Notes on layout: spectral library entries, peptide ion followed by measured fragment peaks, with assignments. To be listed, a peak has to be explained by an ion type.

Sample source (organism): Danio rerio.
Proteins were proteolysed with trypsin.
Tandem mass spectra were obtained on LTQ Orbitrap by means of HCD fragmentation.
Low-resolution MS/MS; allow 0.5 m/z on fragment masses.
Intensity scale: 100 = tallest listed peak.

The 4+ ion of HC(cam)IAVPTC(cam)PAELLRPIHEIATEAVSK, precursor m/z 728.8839
BEGIN PEAKS
"147.18","2.4" = y(1)
"216.19","4.1" = y(2)-H2O
"234.19","11.3" = y(2)
"298.10","16.1" = b(2)
"404.26","4.7" = y(4)
"411.19","6.3" = b(3)
"482.27","10.2" = b(4)
"542.83","2.9" = y(10)^2
"553.32","5.6" = a(5)
"581.30","52.8" = b(5)
"582.30","17.4" = b(5) M+1
"658.94","38.0" = y(18)^3
"699.28","9.9" = b(18)^3
"712.31","18.2" = y(19)^3
"761.36","10.5" = b(7)-H2O
"778.34","33.1" = y(21)^3
"782.72","13.1" = y(14)^2
"818.41","6.5" = y(8)
"839.15","11.9" = y(15)^2
"903.70","17.5" = y(16)^2
"914.75","9.1" = b(16)^2
"939.28","23.8" = y(17)^2 or b(8)
"987.77","100.0" = y(18)^2
"1067.86","14.7" = y(19)^2
"1118.26","6.7" = y(20)^2
"1157.68","3.8" = y(21)-H2O^2
"1166.76","17.6" = y(21)^2
END PEAKS
P(correct): 0.99

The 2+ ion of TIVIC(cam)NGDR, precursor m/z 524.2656
BEGIN PEAKS
"175.12","13.0" = y(1)
"187.13","100.0" = a(2)
"215.12","42.0" = b(2)
"311.20","3.5" = y(5)^2
"314.24","12.9" = b(3)
"347.13","3.9" = y(3)
"367.66","3.2" = y(6)^2
"461.23","8.1" = y(4)
"621.21","34.6" = y(5)
"622.21","10.8" = y(5) M+1
"734.30","47.5" = y(6)
"735.30","19.2" = y(6) M+1
"833.38","93.2" = y(7)
"834.35","34.4" = y(7) M+1
END PEAKS
P(correct): 0.99

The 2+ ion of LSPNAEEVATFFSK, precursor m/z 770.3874
BEGIN PEAKS
"147.13","10.8" = y(1)
"173.18","10.9" = a(2)
"201.16","14.2" = b(2)
"234.20","8.7" = y(2)
"381.32","16.8" = y(3)
"395.20","8.9" = b(4)-NH3
"412.15","10.3" = b(4)
"465.31","5.7" = b(5)-H2O
"528.20","10.2" = y(4)
"629.35","9.1" = y(5)
"670.53","100.0" = y(12)^2
"700.40","21.3" = y(6)
"714.05","12.5" = y(13)^2
"928.45","17.6" = y(8)
"929.54","8.8" = y(8) M+1
"1040.59","5.5" = y(9)-NH3
"1057.54","12.9" = y(9)
"1128.56","13.4" = y(10)
"1242.47","11.1" = y(11)
"1339.57","4.6" = y(12)
END PEAKS
P(correct): 0.99

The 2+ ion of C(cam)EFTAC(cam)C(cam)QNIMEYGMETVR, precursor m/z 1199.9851
BEGIN PEAKS
"175.08","42.5" = y(1)
"290.26","57.0" = b(2)
"437.21","63.1" = b(3)
"520.12","44.5" = b(4)-H2O
"538.13","35.4" = b(4)
"672.22","24.7" = y(11)^2
"692.22","75.8" = y(6)
"693.30","40.5" = y(6) M+1
"855.49","60.6" = y(7)
"856.47","33.3" = y(7) M+1
"911.39","26.4" = b(7)-H2O
"929.40","25.9" = b(7)
"984.42","100.0" = y(8)
"1115.50","96.9" = y(9)
"1116.47","45.8" = y(9) M+1
"1228.32","95.8" = y(10)
"1342.52","35.3" = y(11)
"1630.95","37.9" = y(13)
END PEAKS
P(correct): 0.99

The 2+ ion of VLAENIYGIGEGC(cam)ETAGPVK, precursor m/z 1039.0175
BEGIN PEAKS
"185.27","9.6" = a(2)
"213.15","10.8" = b(2)
"284.32","6.3" = b(3)
"343.24","6.9" = y(3)
"383.28","6.9" = y(4)-NH3
"400.17","20.2" = y(4)
"413.35","6.8" = b(4)
"471.26","7.6" = y(5)
"510.25","17.8" = b(5)-NH3
"527.28","12.2" = b(5)
"572.41","8.9" = y(6)
"612.40","8.3" = a(6)
"623.25","16.2" = b(6)-NH3
"640.34","23.2" = b(6)
"641.39","7.0" = b(6) M+1
"701.33","4.8" = y(7)
"786.24","5.8" = b(7)-NH3
"803.36","7.8" = b(7)
"844.33","5.8" = y(8)-NH3
"860.47","6.5" = b(8)
"861.35","10.3" = y(8)
"918.36","25.8" = y(9)
"919.46","10.0" = y(9) M+1
"956.44","4.5" = b(9)-NH3
"973.60","6.3" = b(9)
"1047.48","21.0" = y(10)
"1104.46","100.0" = y(11)
"1105.46","33.1" = y(11) M+1
"1217.54","9.7" = y(12)
"1218.68","7.8" = y(12) M+1
"1274.57","69.9" = y(13)
"1275.46","36.3" = y(13) M+1
"1419.59","9.6" = y(14)-H2O
"1437.60","73.0" = y(14)
"1438.61","42.3" = y(14) M+1
"1550.83","10.9" = y(15)
"1551.76","4.4" = y(15) M+1
"1664.81","5.7" = y(16)
"1665.74","4.5" = y(16) M+1
END PEAKS
P(correct): 0.99